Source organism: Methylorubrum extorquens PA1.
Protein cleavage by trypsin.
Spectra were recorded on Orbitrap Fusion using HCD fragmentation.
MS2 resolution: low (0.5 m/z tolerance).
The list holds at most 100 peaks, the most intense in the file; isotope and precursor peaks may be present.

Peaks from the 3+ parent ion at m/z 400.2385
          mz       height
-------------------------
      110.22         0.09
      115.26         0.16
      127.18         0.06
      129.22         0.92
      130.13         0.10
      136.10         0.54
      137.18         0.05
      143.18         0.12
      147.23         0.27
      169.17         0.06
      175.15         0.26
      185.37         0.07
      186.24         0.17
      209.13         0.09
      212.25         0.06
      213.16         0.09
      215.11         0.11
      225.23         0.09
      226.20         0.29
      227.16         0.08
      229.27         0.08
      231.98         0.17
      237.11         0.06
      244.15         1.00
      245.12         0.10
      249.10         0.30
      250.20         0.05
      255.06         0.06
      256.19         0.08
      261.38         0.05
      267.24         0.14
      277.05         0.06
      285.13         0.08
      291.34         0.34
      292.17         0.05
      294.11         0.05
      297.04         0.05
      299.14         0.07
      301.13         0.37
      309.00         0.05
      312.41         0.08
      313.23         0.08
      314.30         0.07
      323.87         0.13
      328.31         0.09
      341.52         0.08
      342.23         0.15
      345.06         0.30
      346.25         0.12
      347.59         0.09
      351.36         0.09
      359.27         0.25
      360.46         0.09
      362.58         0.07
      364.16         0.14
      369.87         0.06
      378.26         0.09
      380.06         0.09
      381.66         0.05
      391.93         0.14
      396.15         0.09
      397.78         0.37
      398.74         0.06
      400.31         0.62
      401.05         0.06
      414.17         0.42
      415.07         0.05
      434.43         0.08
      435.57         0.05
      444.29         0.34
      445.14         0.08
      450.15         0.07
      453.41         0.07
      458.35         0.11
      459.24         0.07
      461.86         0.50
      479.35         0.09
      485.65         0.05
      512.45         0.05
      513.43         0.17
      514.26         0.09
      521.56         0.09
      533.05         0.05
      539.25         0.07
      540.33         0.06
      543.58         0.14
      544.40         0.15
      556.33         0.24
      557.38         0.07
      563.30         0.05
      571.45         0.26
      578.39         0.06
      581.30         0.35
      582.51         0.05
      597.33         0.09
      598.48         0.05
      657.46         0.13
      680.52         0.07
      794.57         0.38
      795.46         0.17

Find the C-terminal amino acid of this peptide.
Arginine (R).

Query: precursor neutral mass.
1197.694 Da, obtained as 3 × (m/z − 1.00728).

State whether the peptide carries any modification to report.
No reportable modification.

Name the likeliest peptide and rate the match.
LYKGGVHVIGR (near certain)

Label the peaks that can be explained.
imm H at 110.22, imm Y at 136.10, y1 at 175.15, y2-NH3 at 215.11, y2 at 231.98, a2 at 249.10, b2 at 277.05, y5²⁺ at 291.34, y3 at 345.06, b7²⁺ at 378.26, y8²⁺ at 397.78, y4 at 444.29, y4 13C at 445.14, y9²⁺ at 461.86, y10²⁺ at 543.58, y5 at 581.30, y6 at 680.52, y8 at 794.57, y8 13C at 795.46

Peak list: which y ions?
y1, y2, y3, y4, y5, y6, y8, y9 and y10.

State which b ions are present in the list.
b2 and b7.

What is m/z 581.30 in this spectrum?
Peak at m/z 581.30, assigned y5: the last 5 residues (HVIGR), charge 1+.